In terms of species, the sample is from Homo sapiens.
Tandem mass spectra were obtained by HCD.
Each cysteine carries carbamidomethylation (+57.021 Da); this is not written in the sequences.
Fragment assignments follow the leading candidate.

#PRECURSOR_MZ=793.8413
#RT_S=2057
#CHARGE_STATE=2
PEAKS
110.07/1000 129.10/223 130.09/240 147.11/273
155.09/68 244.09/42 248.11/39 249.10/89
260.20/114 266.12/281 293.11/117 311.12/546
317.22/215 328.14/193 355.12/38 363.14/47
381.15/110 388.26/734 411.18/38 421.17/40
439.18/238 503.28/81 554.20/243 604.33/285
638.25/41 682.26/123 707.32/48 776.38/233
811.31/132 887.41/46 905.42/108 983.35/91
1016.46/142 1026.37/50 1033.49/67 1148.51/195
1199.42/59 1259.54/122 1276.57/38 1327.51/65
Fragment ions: 110.07 = immonium H | 388.26 = y4 | 311.12 = b2 | 604.33 = y6 | 266.12 = internal HQ | 147.11 = y1 | 554.20 = b4 | 130.09 = y1-NH3 | 439.18 = b3 | 776.38 = y8 | 129.10 = y1-H2O | 317.22 = y3 | 1148.51 = y11 | 1016.46 = y10-NH3 | 811.31 = b6 | 682.26 = b5 | 1259.54 = y12-NH3 | 293.11 = b2-H2O | 260.20 = y2 | 381.15 = internal HQD | 905.42 = y9 | 983.35 = b8 | 503.28 = y5 | 1033.49 = y10 | 1199.42 = b10 | 707.32 = y13++ | 887.41 = y9-H2O | 244.09 = internal QD | 421.17 = b3-H2O | 1276.57 = y12 | 411.18 = a3
What it could be:
1. [+42.0106]-MHQDQEGDTDAGLK	0.99
PTMs: acetylation on the N-terminus
Monoisotopic mass: 1585.6679 Da
Precursor mass error: +0.1 ppm
Species: Homo sapiens
Order not fixed by the main ion series: G7-D8